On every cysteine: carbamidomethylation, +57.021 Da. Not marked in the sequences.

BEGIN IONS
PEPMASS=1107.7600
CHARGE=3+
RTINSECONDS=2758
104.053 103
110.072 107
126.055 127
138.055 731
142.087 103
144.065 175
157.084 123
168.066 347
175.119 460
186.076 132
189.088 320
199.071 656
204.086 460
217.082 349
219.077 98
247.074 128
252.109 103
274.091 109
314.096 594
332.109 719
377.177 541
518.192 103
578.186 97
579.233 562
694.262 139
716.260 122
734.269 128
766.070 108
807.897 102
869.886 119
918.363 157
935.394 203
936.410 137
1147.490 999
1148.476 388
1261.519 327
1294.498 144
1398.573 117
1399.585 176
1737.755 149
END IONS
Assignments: 104.053 = immonium M, 110.072 = immonium H, 175.119 = y1, 189.088 = a2, 199.071 = b2-18, 217.082 = b2, 219.077 = DM-28 internal, 247.074 = DM internal, 252.109 = HN internal, 314.096 = b3-18, 332.109 = b3, 377.177 = y3, 578.186 = b5, 579.233 = y5, 694.262 = y6, 716.260 = b7-18, 734.269 = b7, 918.363 = y8-17, 935.394 = y8, 1147.490 = y10, 1261.519 = y11, 1398.573 = y12, 1399.585 = y12 iso1, 1737.755 = y15
Leading candidate: DTDMDGVGDQCDNCPLEHNPDQLDSDSDR with an M+1 precursor - moderate / DTDMDGVGDQCDN(deam)CPLEHNPDQLDSDSDR - very low / DTDMDGVGDQ(deam)CDNCPLEHNPDQLDSDSDR - very low
Neutral mass: 3320.258 Da (M+1 peak)

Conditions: Sample: Homo sapiens. Conditions of this sample: material: PBMC supernatant (secretome). Digestion of the proteins employed trypsin. Fragmentation type: HCD.